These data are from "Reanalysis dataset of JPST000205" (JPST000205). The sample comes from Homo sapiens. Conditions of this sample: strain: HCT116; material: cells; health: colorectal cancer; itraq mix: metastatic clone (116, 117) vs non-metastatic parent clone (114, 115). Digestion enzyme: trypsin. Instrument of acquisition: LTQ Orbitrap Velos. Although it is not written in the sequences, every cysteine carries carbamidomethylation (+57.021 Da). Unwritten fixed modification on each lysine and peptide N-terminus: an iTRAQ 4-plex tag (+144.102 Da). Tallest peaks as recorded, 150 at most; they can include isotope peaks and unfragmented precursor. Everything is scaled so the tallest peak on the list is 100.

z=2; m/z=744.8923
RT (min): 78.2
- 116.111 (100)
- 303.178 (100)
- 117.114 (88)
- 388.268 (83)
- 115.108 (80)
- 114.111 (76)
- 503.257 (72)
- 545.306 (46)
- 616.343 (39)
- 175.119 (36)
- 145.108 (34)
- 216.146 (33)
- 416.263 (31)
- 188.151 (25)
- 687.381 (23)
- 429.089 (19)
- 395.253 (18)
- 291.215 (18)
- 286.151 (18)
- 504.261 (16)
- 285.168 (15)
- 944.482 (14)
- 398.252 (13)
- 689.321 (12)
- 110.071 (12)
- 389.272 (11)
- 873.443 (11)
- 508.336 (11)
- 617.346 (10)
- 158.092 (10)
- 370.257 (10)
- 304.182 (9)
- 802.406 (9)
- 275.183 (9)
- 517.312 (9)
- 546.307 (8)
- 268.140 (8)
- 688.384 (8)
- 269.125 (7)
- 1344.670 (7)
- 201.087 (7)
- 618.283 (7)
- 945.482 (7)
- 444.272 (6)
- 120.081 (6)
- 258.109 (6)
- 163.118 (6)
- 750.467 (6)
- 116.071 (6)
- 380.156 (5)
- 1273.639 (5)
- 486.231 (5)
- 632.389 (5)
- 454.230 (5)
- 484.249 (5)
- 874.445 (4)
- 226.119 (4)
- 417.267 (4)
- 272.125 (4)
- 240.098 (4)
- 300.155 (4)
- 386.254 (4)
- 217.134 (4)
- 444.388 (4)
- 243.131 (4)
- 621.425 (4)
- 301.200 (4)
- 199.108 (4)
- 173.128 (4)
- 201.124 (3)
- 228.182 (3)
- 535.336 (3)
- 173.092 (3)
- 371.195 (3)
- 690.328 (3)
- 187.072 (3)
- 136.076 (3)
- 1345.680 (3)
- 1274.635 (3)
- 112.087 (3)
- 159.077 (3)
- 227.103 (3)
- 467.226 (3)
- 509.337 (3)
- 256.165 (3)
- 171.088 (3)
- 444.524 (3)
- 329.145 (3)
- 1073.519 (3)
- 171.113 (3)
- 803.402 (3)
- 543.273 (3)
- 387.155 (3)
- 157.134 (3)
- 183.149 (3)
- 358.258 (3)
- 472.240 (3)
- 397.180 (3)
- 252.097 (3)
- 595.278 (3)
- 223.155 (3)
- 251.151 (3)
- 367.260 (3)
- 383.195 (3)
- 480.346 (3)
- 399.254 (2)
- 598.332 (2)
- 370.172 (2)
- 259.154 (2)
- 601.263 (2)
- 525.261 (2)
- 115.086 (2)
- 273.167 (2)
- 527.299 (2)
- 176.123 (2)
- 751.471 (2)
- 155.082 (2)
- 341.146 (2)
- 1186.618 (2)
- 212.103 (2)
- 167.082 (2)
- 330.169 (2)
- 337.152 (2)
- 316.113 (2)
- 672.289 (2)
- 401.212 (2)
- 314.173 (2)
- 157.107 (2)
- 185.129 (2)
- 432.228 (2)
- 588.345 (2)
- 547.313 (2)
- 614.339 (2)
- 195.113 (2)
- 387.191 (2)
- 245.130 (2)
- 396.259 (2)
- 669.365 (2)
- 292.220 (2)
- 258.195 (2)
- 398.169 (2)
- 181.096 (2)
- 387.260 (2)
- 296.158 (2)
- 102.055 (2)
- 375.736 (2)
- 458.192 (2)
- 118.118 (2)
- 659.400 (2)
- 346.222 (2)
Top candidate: ASLEAAIADAEQR (almost certain, 99%)
Molecular formula: C59[13C]3H105N18[15N]O23
Calculated monoisotopic mass: 1487.7702 Da
Matched intensity: 79%
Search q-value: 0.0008
Protein match: Keratin, type II cytoskeletal 8 (KRT8, P05787)
Position in protein: 329-341
Assignments:
* 102.055 = Imm-E
* 112.087 = Imm-R-NH3
* 114.111 = tag reporter
* 115.108 = tag reporter
* 116.111 = tag reporter
* 117.114 = tag reporter
* 118.118 = tag reporter iso1
* 145.108 = cleaved tag
* 157.107 = y1-H2O
* 157.134 = int(AI-CO)
* 158.092 = y1-NH3
* 159.077 = int(AD-CO)
* 173.092 = int(EA-CO)
* 173.128 = int(SL-CO)
* 175.119 = y1
* 176.123 = y1 iso1
* 185.129 = int(AI)
* 187.072 = int(AD)
* 188.151 = a1
* 201.087 = int(EA)
* 201.124 = int(SL)
* 216.146 = b1
* 240.098 = int(EQ-H2O)
* 256.165 = int(AAI)
* 258.109 = int(EQ)
* 272.125 = int(EAA)
* 275.183 = a2
* 285.168 = b2-H2O
* 286.151 = y2-NH3
* 296.158 = int(LEA-H2O)
* 300.155 = int(IAD)
* 303.178 = b2
* 304.182 = b2 iso1
* 314.173 = int(LEA)
* 316.113 = int(DAE)
* 329.145 = int(AEQ)
* 330.169 = int(SLE)
* 371.195 = int(AIAD)
* 388.268 = a3
* 389.272 = a3 iso1
* 398.252 = b3-H2O
* 399.254 = b3-H2O iso1
* 416.263 = b3
* 417.267 = b3 iso1
* 486.231 = y4-NH3
* 503.257 = y4
* 504.261 = y4 iso1
* 517.312 = a4
* 527.299 = b4-H2O
* 545.306 = b4
* 546.307 = b4 iso1
* 547.313 = b4 iso2
* 588.345 = a5
* 598.332 = b5-H2O
* 601.263 = y5-NH3
* 616.343 = b5
* 617.346 = b5 iso1
* 618.283 = y5
* 669.365 = b6-H2O
* 672.289 = y6-NH3
* 687.381 = b6
* 688.384 = b6 iso1
* 689.321 = y6
* 690.328 = y6 iso1
* 802.406 = y7
* 803.402 = y7 iso1
* 873.443 = y8
* 874.445 = y8 iso1
* 944.482 = y9
* 945.482 = y9 iso1
* 1073.519 = y10
* 1186.618 = b11
* 1273.639 = y12
* 1274.635 = y12 iso1